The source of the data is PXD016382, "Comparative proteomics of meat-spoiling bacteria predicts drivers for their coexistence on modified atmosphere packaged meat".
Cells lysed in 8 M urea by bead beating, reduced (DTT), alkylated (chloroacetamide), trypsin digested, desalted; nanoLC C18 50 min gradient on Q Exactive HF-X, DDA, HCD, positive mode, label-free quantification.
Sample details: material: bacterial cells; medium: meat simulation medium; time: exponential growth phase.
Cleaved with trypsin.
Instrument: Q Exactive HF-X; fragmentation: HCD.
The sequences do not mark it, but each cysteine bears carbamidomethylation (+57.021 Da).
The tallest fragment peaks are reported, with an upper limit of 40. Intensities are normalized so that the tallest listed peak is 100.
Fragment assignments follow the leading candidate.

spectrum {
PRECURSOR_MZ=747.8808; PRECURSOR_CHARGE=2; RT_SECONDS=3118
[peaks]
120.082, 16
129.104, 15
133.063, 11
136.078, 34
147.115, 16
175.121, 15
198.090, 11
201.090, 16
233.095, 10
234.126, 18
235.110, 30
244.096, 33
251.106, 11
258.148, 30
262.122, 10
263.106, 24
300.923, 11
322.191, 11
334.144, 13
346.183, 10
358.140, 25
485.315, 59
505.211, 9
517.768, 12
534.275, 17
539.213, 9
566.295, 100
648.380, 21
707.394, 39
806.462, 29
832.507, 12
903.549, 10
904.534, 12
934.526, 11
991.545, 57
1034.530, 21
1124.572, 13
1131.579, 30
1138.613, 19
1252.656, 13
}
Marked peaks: y1 +K (147.12); y4 +PIQ (485.32); y5 +Y (648.38); y7 +AL (832.51); y8 +A (903.55); b2 +DF (263.11); b3 +A (334.14); y1-H2O (129.10); y2-NH3 (258.15); a2 (235.11); Imm-F (120.08); Imm-Y (136.08)
Suggested sequence: DFAEEAALYPIQK [90%]
PTMs: none; Formula: C69H103N15O22; Theoretical neutral mass: 1493.7402 Da; Backbone bonds with an ion: 7 of 12; Protein match: RNA polymerase factor sigma-54 (rpoN, A0AAW9K617); Protein positions: 58-70; Order not shown by the fragments: D1-F2, A7-L8, P10-Q12